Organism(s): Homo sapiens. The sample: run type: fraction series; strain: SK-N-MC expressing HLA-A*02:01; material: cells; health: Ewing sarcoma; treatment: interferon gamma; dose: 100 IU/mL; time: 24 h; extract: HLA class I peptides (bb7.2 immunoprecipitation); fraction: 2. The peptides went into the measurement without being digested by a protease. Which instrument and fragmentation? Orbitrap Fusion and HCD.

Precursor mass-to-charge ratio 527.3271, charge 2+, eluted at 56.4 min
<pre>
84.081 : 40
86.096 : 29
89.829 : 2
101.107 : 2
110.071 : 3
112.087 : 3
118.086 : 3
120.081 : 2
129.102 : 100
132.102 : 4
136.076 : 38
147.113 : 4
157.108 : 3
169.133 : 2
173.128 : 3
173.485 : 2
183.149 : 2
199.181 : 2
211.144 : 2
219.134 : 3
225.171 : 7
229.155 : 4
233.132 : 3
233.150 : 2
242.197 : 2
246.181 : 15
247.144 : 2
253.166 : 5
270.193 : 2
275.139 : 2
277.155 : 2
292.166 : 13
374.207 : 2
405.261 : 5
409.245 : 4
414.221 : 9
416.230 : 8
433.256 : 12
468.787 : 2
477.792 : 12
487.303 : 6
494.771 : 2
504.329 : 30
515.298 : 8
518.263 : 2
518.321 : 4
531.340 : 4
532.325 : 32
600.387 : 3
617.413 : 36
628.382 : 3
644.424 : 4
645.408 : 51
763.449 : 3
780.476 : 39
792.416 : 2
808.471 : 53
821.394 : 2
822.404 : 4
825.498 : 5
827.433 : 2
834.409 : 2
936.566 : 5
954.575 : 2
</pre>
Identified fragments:
118.086 → y1 +V
246.181 → y2 +K
409.245 → y3 +Y
270.193 → b2 +RL
433.256 → b3 +Y
532.325 → b4 +V
645.408 → b5 +I
808.471 → b6 +Y
936.566 → b7 +K
468.787 → b7^2
229.155 → y2-17
253.166 → b2-17
416.230 → b3-17
515.298 → b4-17
628.382 → b5-17
242.197 → a2
405.261 → a3
504.329 → a4
617.413 → a5
780.476 → a6
518.321 → precursor-18^2
277.155 → internal LY
292.166 → internal YK
84.081 → Imm-K-17
86.096 → Imm-L/I
101.107 → Imm-K
112.087 → Imm-R-17
136.076 → Imm-Y
Potential peptides:
  RLYVIYKV (confidence 99%)
PTMs: none
Chemical formula: C52H84N12O11
Theoretical neutral mass: 1052.6383 Da
Mass error: +1.3 ppm
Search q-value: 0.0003
From protein: U2 small nuclear ribonucleoprotein A' (SNRPA1, P09661)
Taxon: Homo sapiens
Precursor neutral mass: 1052.640 Da